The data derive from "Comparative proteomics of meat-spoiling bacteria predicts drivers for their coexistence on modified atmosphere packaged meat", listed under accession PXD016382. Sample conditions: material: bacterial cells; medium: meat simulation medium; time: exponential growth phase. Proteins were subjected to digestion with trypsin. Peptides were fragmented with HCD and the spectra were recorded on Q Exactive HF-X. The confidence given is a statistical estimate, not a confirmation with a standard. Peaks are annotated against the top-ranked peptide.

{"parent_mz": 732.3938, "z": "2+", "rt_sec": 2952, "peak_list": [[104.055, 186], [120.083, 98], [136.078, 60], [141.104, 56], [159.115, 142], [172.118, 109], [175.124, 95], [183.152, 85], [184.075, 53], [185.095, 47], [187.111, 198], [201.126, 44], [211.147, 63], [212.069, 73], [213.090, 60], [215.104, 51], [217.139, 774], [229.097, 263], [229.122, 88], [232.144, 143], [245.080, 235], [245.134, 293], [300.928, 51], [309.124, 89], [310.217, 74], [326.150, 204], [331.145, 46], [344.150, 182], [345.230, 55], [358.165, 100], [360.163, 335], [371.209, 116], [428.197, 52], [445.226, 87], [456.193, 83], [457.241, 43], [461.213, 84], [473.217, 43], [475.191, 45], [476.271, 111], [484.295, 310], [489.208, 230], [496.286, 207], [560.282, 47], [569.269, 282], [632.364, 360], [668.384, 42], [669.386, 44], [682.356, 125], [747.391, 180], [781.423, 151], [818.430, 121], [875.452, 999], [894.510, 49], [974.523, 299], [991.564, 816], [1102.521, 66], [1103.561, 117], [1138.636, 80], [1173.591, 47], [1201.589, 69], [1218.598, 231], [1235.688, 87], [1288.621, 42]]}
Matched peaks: 991.56 y8 | 569.27 y4 | 229.10 b2 | 496.29 y8^2+ | 326.15 b3 | 781.42 y6 | 682.36 y5 | 120.08 imm. F | 175.12 y1 | 309.12 b3-NH3 | 1235.69 y10 | 445.23 a4 | 456.19 b4-NH3 | 1138.64 y9 | 310.22 int. PIV | 212.07 b2-NH3 | 894.51 y7 | 473.22 b4
Candidates, best first:
- NNPFPIVIPC[+57.0215]HR	very strong, 99%
Chemical formula: C66H102N20O16S; Intensity explained: 29%; Backbone bonds with an ion: 8 of 11; Observed mass: 1462.773 Da; Residues whose order the peaks leave open: P9-H11
Apparently also in the isolation window: MLDEVGADGVMIGR, 2+, precursor 731.87. Ions: 232.14 y2 | 245.13 b2 | 345.23 y3 | 360.16 b3 | 476.27 y4 | 489.21 b4 | 632.36 y6 | 747.39 y7 | 818.43 y8 | 875.45 y9 | 974.52 y10 | 1103.56 y11 | 1218.60 y12